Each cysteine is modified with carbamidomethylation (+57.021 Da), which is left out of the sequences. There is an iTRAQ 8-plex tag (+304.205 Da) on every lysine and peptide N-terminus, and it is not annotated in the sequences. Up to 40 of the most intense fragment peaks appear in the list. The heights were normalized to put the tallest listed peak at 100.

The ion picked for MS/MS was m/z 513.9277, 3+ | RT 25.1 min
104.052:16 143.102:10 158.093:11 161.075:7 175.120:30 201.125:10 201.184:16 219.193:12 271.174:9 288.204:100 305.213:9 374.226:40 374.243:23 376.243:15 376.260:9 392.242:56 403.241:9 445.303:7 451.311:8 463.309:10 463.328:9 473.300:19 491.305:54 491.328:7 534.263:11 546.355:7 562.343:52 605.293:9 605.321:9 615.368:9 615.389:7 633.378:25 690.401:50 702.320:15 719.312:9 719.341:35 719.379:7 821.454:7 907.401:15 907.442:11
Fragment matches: [(175.120, "y1"), (288.204, "y2"), (534.263, "y4"), (605.293, "y5"), (719.341, "y6"), (907.401, "y8"), (392.242, "b1"), (491.305, "b2"), (562.343, "b3"), (633.378, "b4"), (690.401, "b5"), (158.093, "y1-NH3"), (271.174, "y2-NH3"), (702.320, "y6-NH3"), (473.300, "b2-H2O"), (615.368, "b4-H2O"), (463.309, "a2"), (104.052, "Imm-M")]
Ranked matches: {"SVAAGMNAMDLR": "99%"}
Modified residues: only the fixed ones | Chemical formula: C56[13C]7H110N19[15N]O20S2 | Calculated mass: 1538.7852 Da | Precursor mass error: -15.5 ppm | Intensity explained: 68% | Bonds covered: 10 of 11 | Precursor neutral mass: 1538.761 Da | Stretches of unproven order: M9-D10

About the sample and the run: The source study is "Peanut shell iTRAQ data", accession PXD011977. This sample is of Arachis hypogaea origin. Proteomic identification and quantitation of peanut shells under different treatment conditions. Samples were iTRAQ-labelled, pooled into two multiplexed sets, and each set was separated into high-pH reversed-phase fractions analysed by LC-MS/MS. Proteins were digested with trypsin. Instrument for these spectra: TripleTOF 5600.